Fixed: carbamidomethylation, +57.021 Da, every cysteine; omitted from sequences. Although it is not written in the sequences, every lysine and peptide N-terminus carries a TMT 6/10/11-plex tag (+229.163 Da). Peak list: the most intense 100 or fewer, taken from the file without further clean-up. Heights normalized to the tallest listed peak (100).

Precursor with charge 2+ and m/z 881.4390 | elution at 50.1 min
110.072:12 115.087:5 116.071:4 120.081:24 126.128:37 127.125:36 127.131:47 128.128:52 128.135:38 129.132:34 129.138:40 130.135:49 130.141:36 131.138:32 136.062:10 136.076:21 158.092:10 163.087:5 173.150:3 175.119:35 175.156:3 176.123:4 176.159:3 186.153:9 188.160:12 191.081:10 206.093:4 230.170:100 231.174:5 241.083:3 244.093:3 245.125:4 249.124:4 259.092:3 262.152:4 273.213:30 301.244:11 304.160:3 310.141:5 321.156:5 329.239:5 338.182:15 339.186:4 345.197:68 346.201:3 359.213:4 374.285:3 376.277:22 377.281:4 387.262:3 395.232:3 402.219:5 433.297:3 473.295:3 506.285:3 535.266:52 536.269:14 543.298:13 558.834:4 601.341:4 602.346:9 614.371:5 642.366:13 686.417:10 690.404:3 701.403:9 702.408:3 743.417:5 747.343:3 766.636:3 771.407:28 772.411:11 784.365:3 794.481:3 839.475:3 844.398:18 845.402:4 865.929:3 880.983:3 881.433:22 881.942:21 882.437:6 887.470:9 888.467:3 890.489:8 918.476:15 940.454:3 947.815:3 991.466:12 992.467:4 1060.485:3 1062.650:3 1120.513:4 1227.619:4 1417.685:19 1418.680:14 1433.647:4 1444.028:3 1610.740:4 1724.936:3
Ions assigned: 120.081 (imm F), 126.128 (reporter ion), 127.125 (reporter ion), 127.131 (reporter ion), 128.128 (reporter ion), 128.135 (reporter ion), 129.132 (reporter ion), 129.138 (reporter ion), 130.135 (reporter ion), 130.141 (reporter ion), 131.138 (reporter ion), 158.092 (y1-NH3), 175.119 (y1), 176.123 (y1 isotope), 230.170 (cleaved tag), 231.174 (cleaved tag isotope), 245.125 (y2-NH3), 262.152 (y2), 310.141 (internal PPD), 345.197 (b1), 346.201 (b1 isotope), 535.266 (y4), 536.269 (y4 isotope), 543.298 (b3), 614.371 (a4), 642.366 (b4), 743.417 (a5), 747.343 (y6), 771.407 (b5), 772.411 (b5 isotope), 844.398 (y7), 845.402 (y7 isotope), 881.433 (prec^2), 881.942 (prec^2 isotope), 882.437 (prec^2 2nd isotope), 890.489 (a6), 918.476 (b6), 991.466 (y8), 992.467 (y8 isotope), 1120.513 (y9), 1227.619 (b9), 1417.685 (y12), 1418.680 (y12 isotope)
Top hit: DPTVEFPPDLCSR
Est. probability: 99%
Mods: only the fixed ones
Formula: C74[13C]4H121N18[15N]O25S
Monoisotopic mass: 1760.8606 Da
Explained intensity: 74%
Backbone bonds with an ion: 9 of 12
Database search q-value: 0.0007
From protein: Cytoplasmic dynein 1 heavy chain 1 (Dync1h1, Q9JHU4)
Organism: Mus musculus
Residues the ladder does not order: P2-T3, P8-D9, L10-C11

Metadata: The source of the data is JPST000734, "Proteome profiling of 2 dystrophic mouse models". Sample origin: Mus musculus. Recorded for this sample: strain: C57BL/6 background; material: tibialis anterior muscle; health: mixed: healthy and Duchenne muscular dystrophy models; time: 80 weeks of age; multiplexed genotypes: wild type, mdx, mdx52 (3 mice each); fraction: IEF fraction 07. The digesting enzyme was trypsin. Instrument and fragmentation method: Q Exactive, HCD.